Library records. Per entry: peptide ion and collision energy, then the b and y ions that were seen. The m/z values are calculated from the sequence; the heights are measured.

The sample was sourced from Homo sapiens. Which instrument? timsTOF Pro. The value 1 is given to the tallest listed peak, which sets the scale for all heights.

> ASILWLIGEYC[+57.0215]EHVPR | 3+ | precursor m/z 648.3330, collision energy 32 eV
	272.172 ... 0.207 y2
	371.240 ... 0.504 y3
	385.245 ... 0.189 b4
	399.190 ... 0.459 y6 2+
	508.299 ... 0.685 y4
	545.243 ... 0.441 y8 2+
	571.324 ... 0.198 b5
	573.753 ... 1.000 y9 2+
	630.296 ... 0.567 y10 2+
	637.342 ... 0.315 y5
	686.838 ... 0.928 y11 2+
	779.877 ... 0.496 y12 2+
	797.372 ... 0.117 y6
	836.419 ... 0.450 y13 2+
	854.513 ... 0.450 b8
	960.436 ... 0.432 y7
	1146.500 ... 0.351 y9

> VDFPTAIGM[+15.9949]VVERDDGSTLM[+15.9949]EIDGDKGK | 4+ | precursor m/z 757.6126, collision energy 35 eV
	215.103 ... 0.693 b2
	332.229 ... 0.409 y3
	362.171 ... 0.932 b3
	459.224 ... 0.455 b4
	504.278 ... 0.443 y5
	504.737 ... 0.614 y9 2+
	619.305 ... 0.795 y6
	732.389 ... 0.523 y7
	741.343 ... 0.489 y14 2+
	744.393 ... 0.239 b7
	861.431 ... 0.943 y8
	941.428 ... 1.000 y17 2+
	990.963 ... 0.920 y18 2+
	1008.467 ... 0.580 y9
	1010.488 ... 0.739 b19 2+
	1047.518 ... 0.114 b10
	1234.586 ... 0.125 y23 2+
	1309.630 ... 0.659 y12

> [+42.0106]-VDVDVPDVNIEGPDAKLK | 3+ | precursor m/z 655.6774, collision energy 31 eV
	471.209 ... 0.282 b4
	570.277 ... 0.345 b5
	592.338 ... 0.578 y11 2+
	649.851 ... 0.613 y12 2+
	698.378 ... 1.000 y13 2+
	782.357 ... 0.909 b7
	853.418 ... 0.648 b16 2+
	881.425 ... 0.521 b8
	1183.668 ... 0.077 y11
	1395.748 ... 0.268 y13

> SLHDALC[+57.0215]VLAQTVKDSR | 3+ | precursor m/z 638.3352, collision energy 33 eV
	253.140 ... 0.576 y4 2+
	262.151 ... 0.508 y2
	338.182 ... 0.345 b3
	377.178 ... 0.311 y3
	399.184 ... 0.299 b7 2+
	417.227 ... 0.390 y7 2+
	448.718 ... 0.435 b8 2+
	452.746 ... 0.288 y8 2+
	453.209 ... 0.254 b4
	505.260 ... 0.215 b9 2+
	505.273 ... 0.305 y4
	509.288 ... 0.525 y9 2+
	524.246 ... 0.288 b5
	540.779 ... 0.305 b10 2+
	558.822 ... 0.356 y10 2+
	604.341 ... 0.446 y5
	637.330 ... 0.282 b6
	638.838 ... 0.367 y11 2+
	655.332 ... 0.136 b12 2+
	695.380 ... 0.475 y12 2+
	705.389 ... 1.000 y6
	730.898 ... 0.294 y13 2+
	768.914 ... 0.503 b14 2+
	788.412 ... 0.418 y14 2+
	797.361 ... 0.491 b7
	833.448 ... 0.328 y7
	856.941 ... 0.209 y15 2+
	896.429 ... 0.271 b8
	904.485 ... 0.215 y8
	913.483 ... 0.124 y16 2+
	1009.514 ... 0.062 b9
	1017.569 ... 0.119 y9
	1080.551 ... 0.175 b10
	1116.637 ... 0.153 y10
	1208.609 ... 0.181 b11
	1309.657 ... 0.073 b12

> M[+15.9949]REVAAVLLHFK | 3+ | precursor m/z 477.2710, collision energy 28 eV
	294.181 ... 0.324 y2
	302.150 ... 0.162 b5 2+
	329.208 ... 0.310 y5 2+
	337.668 ... 0.352 b6 2+
	431.240 ... 0.303 y3
	433.186 ... 0.634 b3
	500.286 ... 0.359 b9 2+
	532.255 ... 0.317 b4
	544.324 ... 0.556 y4
	603.292 ... 0.253 b5
	657.408 ... 0.866 y5
	674.329 ... 1.000 b6
	756.477 ... 0.380 y6
	773.397 ... 0.324 b7
	827.514 ... 0.500 y7

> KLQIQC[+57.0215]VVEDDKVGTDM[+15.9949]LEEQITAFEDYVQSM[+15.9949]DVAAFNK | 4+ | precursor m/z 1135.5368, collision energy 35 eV
	261.156 ... 0.859 y2
	408.224 ... 0.882 y3
	479.261 ... 0.765 y4
	550.298 ... 1.000 y5
	563.763 ... 0.706 y10 2+
	613.298 ... 0.529 y11 2+
	649.367 ... 0.577 y6
	752.343 ... 0.706 y13 2+
	764.394 ... 0.329 y7
	778.411 ... 0.624 b13 2+
	816.864 ... 0.553 y14 2+
	857.446 ... 0.788 b15 2+
	870.487 ... 0.506 b7
	890.398 ... 0.624 y15 2+
	911.429 ... 0.871 y8
	914.959 ... 0.612 b16 2+
	925.917 ... 0.400 y16 2+
	998.461 ... 0.435 y9
	1109.540 ... 0.329 b19 2+
	1126.520 ... 0.788 y10
	1161.533 ... 0.506 y20 2+
	1174.061 ... 0.635 b20 2+
	1225.588 ... 0.541 y11
	1238.091 ... 0.376 b21 2+
	1294.633 ... 0.353 b22 2+
	1380.675 ... 0.659 b24 2+
	1454.209 ... 0.565 b25 2+

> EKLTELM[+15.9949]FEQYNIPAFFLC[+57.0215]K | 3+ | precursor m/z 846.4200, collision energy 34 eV
	307.143 ... 0.256 y2
	371.229 ... 0.204 b3
	420.228 ... 0.216 y3
	441.731 ... 0.824 y7 2+
	472.277 ... 0.224 b4
	567.296 ... 0.184 y4
	569.278 ... 0.276 b9 2+
	601.319 ... 0.276 b5
	633.308 ... 0.340 b10 2+
	700.855 ... 0.372 y11 2+
	714.364 ... 0.168 y5
	714.403 ... 0.248 b6
	714.839 ... 0.324 b11 2+
	765.376 ... 0.040 y12 2+
	771.861 ... 0.360 b12 2+
	785.401 ... 0.304 y6
	828.403 ... 0.332 b13 2+
	861.439 ... 0.276 b7
	882.454 ... 1.000 y7
	968.970 ... 0.200 y15 2+
	985.982 ... 0.292 b16 2+
	995.538 ... 0.128 y8
	1008.507 ... 0.188 b8
	1109.581 ... 0.088 y9
	1137.550 ... 0.256 b9
	1196.074 ... 0.048 b19 2+
	1272.645 ... 0.188 y10
	1428.672 ... 0.112 b11

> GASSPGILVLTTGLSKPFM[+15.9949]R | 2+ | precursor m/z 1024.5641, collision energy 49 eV
	400.183 ... 0.452 b5
	457.204 ... 0.539 b6
	566.276 ... 0.914 y4
	570.288 ... 0.519 b7
	683.372 ... 1.000 b8
	694.370 ... 0.836 y5
	781.403 ... 0.250 y6
	782.441 ... 0.789 b9
	894.487 ... 0.231 y7
	895.525 ... 0.269 b10
	951.508 ... 0.202 y8
	996.572 ... 0.567 b11
	1052.556 ... 0.702 y9
	1097.620 ... 0.279 b12
	1153.603 ... 0.240 y10
	1154.642 ... 0.260 b13
	1266.688 ... 0.221 y11
	1267.726 ... 0.336 b14
	1354.758 ... 0.510 b15
	1365.756 ... 0.471 y12
	1478.840 ... 0.539 y13
	1482.853 ... 0.240 b16

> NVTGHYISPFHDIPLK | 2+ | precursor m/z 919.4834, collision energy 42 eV
	214.119 ... 0.373 b2
	315.166 ... 0.097 b3
	357.250 ... 1.000 y3
	372.188 ... 0.351 b4
	470.334 ... 0.545 y4
	509.247 ... 0.828 b5
	585.361 ... 0.313 y5
	672.310 ... 0.627 b6
	722.420 ... 0.261 y6
	785.394 ... 0.515 b7
	869.488 ... 0.172 y7
	872.426 ... 0.620 b8
	966.541 ... 0.425 y8
	1053.573 ... 0.440 y9
	1166.657 ... 0.097 y10
	1253.606 ... 0.425 b11
	1329.720 ... 0.522 y11
	1368.633 ... 0.082 b12
	1481.717 ... 0.321 b13
	1578.770 ... 0.187 b14
	1624.848 ... 0.328 y14

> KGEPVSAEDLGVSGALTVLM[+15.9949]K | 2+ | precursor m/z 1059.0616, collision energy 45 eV
	294.148 ... 0.973 y2
	315.166 ... 0.740 b3
	407.232 ... 1.000 y3
	506.301 ... 0.534 y4
	511.287 ... 0.562 b5
	598.320 ... 0.288 b6
	607.348 ... 0.589 y5
	669.357 ... 0.205 b7
	720.432 ... 0.863 y6
	798.399 ... 0.658 b8
	913.426 ... 0.288 b9
	935.523 ... 0.301 y9
	1026.510 ... 0.685 b10
	1034.591 ... 0.699 y10
	1083.532 ... 0.932 b11
	1091.613 ... 0.753 y11
	1182.600 ... 0.932 b12
	1204.697 ... 0.384 y12
	1397.691 ... 0.151 b15
	1448.766 ... 0.384 y14
	1519.804 ... 0.548 y15

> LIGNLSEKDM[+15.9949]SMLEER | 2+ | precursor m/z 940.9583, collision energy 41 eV
	304.162 ... 0.559 y2
	398.240 ... 0.731 b4
	433.204 ... 0.312 y3
	511.324 ... 0.441 b5
	546.288 ... 0.699 y4
	677.329 ... 0.731 y5
	727.398 ... 0.742 b7
	764.361 ... 0.140 y6
	855.493 ... 0.430 b8
	970.520 ... 1.000 b9
	1026.423 ... 0.441 y8
	1370.593 ... 0.118 y11